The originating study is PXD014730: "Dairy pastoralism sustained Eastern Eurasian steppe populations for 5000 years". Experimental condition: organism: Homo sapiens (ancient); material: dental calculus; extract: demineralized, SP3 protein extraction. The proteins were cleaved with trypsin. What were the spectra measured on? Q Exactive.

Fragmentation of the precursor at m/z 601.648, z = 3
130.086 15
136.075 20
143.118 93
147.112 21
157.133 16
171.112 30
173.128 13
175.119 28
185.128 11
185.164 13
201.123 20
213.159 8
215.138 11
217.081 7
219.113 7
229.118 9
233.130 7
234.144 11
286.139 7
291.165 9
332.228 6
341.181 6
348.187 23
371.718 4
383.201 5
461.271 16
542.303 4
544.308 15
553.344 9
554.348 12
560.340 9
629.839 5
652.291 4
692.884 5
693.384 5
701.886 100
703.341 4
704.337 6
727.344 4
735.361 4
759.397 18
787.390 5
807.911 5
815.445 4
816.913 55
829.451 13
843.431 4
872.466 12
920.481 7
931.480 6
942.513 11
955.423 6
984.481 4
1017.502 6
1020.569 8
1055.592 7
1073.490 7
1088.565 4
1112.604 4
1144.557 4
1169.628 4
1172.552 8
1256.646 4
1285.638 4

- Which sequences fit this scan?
  AVN[Deamidated]DPERPYTVVLGGSK (confidence 0.99)

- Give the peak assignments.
  130.086 (y1-NH3), 136.075 (Imm-Y), 143.118 (a2), 147.112 (y1), 171.112 (b2), 173.128 (internal TV-CO), 185.164 (internal VL-CO), 201.123 (internal TV), 213.159 (internal VL), 234.144 (y2), 286.139 (b3), 291.165 (y3), 348.187 (y4), 383.201 (internal PER), 461.271 (y5), 560.340 (y6), 692.884 (y13-H2O++), 693.384 (y13-H2O++ 13C), 701.886 (y13++), 759.397 (y14++), 807.911 (y15-H2O++), 816.913 (y15++), 1020.569 (y10)

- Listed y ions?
  y1, y2, y3, y4, y5, y6, y10, y13, y14 and y15.